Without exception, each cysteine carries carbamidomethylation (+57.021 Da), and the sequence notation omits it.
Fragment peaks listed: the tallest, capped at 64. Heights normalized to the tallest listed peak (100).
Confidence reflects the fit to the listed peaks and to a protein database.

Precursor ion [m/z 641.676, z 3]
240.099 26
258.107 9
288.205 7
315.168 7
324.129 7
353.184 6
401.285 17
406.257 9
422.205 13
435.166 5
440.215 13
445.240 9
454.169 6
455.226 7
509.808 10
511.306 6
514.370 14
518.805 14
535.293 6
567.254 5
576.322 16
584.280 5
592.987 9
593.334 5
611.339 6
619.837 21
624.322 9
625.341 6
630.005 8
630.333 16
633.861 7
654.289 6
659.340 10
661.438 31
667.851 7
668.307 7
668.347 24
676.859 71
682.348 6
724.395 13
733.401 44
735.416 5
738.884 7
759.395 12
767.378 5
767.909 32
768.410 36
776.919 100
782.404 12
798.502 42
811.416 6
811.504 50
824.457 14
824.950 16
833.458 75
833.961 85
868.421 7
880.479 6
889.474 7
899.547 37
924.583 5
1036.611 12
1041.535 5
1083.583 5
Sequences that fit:
* EQLSLNSDHTHFIIIR [secure]
Matched intensity: 73%
Bonds covered: 13 of 15
Measured neutral mass: 1922.006 Da
Identified fragments: [(776.919, "y13 2+"), (833.961, "y14 2+ 13C"), (833.458, "y14 2+"), (676.859, "y11 2+"), (733.401, "y12 2+"), (798.502, "y6"), (899.547, "y7"), (768.410, "y13-NH3 2+"), (767.909, "y13-H2O 2+"), (661.438, "y5"), (240.099, "b2-H2O"), (668.347, "y11-NH3 2+"), (619.837, "y10 2+"), (401.285, "y3"), (576.322, "y9 2+"), (824.950, "y14-NH3 2+"), (518.805, "y8 2+"), (514.370, "y4"), (824.457, "y14-H2O 2+"), (724.395, "y12-H2O 2+"), (440.215, "b4-H2O"), (1036.611, "y8"), (509.808, "y8-H2O 2+"), (258.107, "b2"), (315.168, "internal-SLN"), (288.205, "y2"), (667.851, "y11-H2O 2+"), (353.184, "b3-H2O"), (511.306, "internal-HFII"), (454.169, "internal-NSDH")]

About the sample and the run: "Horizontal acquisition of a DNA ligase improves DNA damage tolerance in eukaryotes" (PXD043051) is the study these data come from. The sample was prepared from Adineta vaga. Sample details: material: whole animal soluble protein extract. Enzymatic digestion was performed using trypsin. Instrument for these spectra: timsTOF Pro.